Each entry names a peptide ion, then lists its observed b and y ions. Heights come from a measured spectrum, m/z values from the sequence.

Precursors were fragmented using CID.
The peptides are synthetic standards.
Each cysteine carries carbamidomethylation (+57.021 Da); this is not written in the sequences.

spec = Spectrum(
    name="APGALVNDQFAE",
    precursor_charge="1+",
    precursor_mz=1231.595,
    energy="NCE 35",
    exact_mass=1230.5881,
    data={366.166: (2, "y3"), 410.240: (11, "b5"), 494.225: (3, "y4"), 509.308: (19, "b6"), 609.251: (3, "y5"), 623.351: (19, "b7"), 723.294: (11, "y6"), 738.378: (58, "b8"), 822.363: (16, "y7"), 866.437: (27, "b9"), 935.447: (11, "y8"), 1006.484: (4, "y9"), 1013.505: (92, "b10"), 1063.505: (33, "y10"), 1084.542: (100, "b11"), 1160.558: (23, "y11")}
)

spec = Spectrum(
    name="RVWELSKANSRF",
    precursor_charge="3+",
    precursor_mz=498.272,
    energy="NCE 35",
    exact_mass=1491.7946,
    data={166.086: (2, "y1"), 256.177: (2, "b2"), 286.153: (1, "b4++"), 297.653: (2, "y5++"), 322.187: (2, "y2"), 361.701: (21, "y6++"), 386.211: (2, "b6++"), 405.217: (12, "y7++"), 409.219: (8, "y3"), 442.256: (7, "b3"), 461.759: (33, "y8++"), 485.777: (40, "b8++"), 523.262: (39, "y4"), 526.280: (1, "y9++"), 542.799: (5, "b9++"), 571.299: (57, "b4"), 586.315: (1, "b10++"), 594.299: (100, "y5"), 619.320: (4, "y10++"), 668.854: (3, "y11++"), 684.383: (37, "b5"), 722.394: (14, "y6"), 771.415: (36, "b6"), 809.426: (11, "y7"), 899.510: (6, "b7")}
)

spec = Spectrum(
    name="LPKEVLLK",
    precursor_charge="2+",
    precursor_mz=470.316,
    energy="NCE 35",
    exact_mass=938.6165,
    data={147.113: (2, "y1"), 211.144: (4, "b2"), 260.197: (3, "y2"), 339.239: (2, "b3"), 365.247: (30, "y6++"), 373.281: (3, "y3"), 413.773: (100, "y7++"), 567.350: (2, "b5"), 601.392: (9, "y5"), 680.434: (6, "b6"), 729.487: (17, "y6"), 793.518: (10, "b7"), 826.540: (10, "y7")}
)

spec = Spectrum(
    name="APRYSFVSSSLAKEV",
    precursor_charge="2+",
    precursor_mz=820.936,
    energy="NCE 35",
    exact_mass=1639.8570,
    data={375.224: (7, "y3"), 411.219: (2, "b7++"), 446.261: (5, "y4"), 488.262: (2, "b4"), 541.767: (1, "b10++"), 559.345: (4, "y5"), 575.294: (8, "b5"), 598.309: (2, "b11++"), 633.828: (7, "b12++"), 646.377: (4, "y6"), 697.875: (8, "b13++"), 722.362: (7, "b6"), 733.409: (3, "y7"), 736.891: (4, "y13++"), 762.396: (100, "b14++"), 785.417: (4, "y14++"), 908.462: (5, "b8"), 919.509: (1, "y9"), 995.495: (4, "b9"), 1082.526: (6, "b10"), 1195.611: (23, "b11"), 1266.648: (46, "b12"), 1316.673: (1, "y12"), 1394.743: (4, "b13")}
)

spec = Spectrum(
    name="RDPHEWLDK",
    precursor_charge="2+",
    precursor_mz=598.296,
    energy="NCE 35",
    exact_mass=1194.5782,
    data={253.627: (3, "b4++"), 262.140: (20, "y2"), 272.135: (80, "b2"), 318.148: (5, "b5++"), 369.188: (5, "b3"), 375.224: (14, "y3"), 411.188: (30, "b6++"), 414.206: (1, "y6++"), 462.732: (7, "y7++"), 467.730: (23, "b7++"), 506.247: (30, "b4"), 520.246: (5, "y8++"), 525.244: (100, "b8++"), 561.303: (53, "y4"), 635.290: (55, "b5"), 690.346: (15, "y5"), 821.369: (30, "b6"), 827.405: (4, "y6"), 924.457: (82, "y7"), 934.453: (55, "b7"), 1039.484: (4, "y8"), 1049.480: (54, "b8")}
)

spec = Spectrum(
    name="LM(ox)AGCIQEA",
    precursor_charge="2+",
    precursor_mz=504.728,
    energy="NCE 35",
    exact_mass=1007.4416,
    data={219.098: (6, "y2"), 332.164: (3, "b3"), 347.156: (8, "y3"), 389.185: (2, "b4"), 460.240: (100, "y4"), 549.216: (10, "b5"), 620.271: (1, "y5"), 662.300: (17, "b6"), 677.292: (5, "y6"), 790.359: (28, "b7"), 919.401: (3, "b8")}
)

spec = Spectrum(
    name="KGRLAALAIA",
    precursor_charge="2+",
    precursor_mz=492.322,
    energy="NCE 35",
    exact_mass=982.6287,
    data={203.139: (3, "y2"), 355.737: (4, "b7++"), 391.256: (23, "b8++"), 399.763: (4, "y8++"), 447.798: (100, "b9++"), 526.346: (1, "b5"), 597.383: (2, "b6"), 710.467: (5, "b7"), 781.504: (11, "b8"), 855.541: (2, "y9")}
)

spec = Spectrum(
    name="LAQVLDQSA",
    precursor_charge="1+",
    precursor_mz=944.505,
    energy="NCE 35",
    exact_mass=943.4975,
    data={313.187: (3, "b3"), 412.255: (9, "b4"), 420.173: (2, "y4"), 525.340: (20, "b5"), 533.257: (8, "y5"), 632.325: (7, "y6"), 640.366: (30, "b6"), 760.384: (13, "y7"), 768.425: (74, "b7"), 855.457: (100, "b8")}
)

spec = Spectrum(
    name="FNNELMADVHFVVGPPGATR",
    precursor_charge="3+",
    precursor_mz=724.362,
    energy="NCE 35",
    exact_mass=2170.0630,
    data={251.143: (1, "y5++"), 262.119: (9, "b2"), 276.167: (1, "y2"), 299.669: (10, "y6++"), 328.180: (2, "y7++"), 376.162: (3, "b3"), 377.714: (3, "y8++"), 404.225: (2, "y4"), 427.248: (1, "y9++"), 501.278: (11, "y5"), 505.204: (19, "b4"), 569.312: (15, "y11++"), 586.264: (9, "b10++"), 598.331: (43, "y6"), 618.288: (38, "b5"), 655.352: (59, "y7"), 659.798: (13, "b11++"), 676.359: (28, "y13++"), 709.332: (40, "b12++"), 711.878: (29, "y14++"), 749.329: (8, "b6"), 754.421: (50, "y8"), 758.866: (19, "b13++"), 777.398: (100, "y15++"), 787.377: (20, "b14++"), 820.366: (5, "b7"), 833.940: (88, "y16++"), 853.489: (11, "y9"), 884.430: (2, "b16++"), 898.462: (26, "y17++"), 912.941: (1, "b17++"), 935.393: (13, "b8"), 948.459: (4, "b18++"), 955.483: (87, "y18++"), 998.983: (1, "b19++"), 1000.557: (9, "y10"), 1012.505: (13, "y19++"), 1034.461: (4, "b9"), 1137.616: (2, "y11"), 1171.520: (2, "b10"), 1417.657: (3, "b12"), 1573.747: (3, "b14")}
)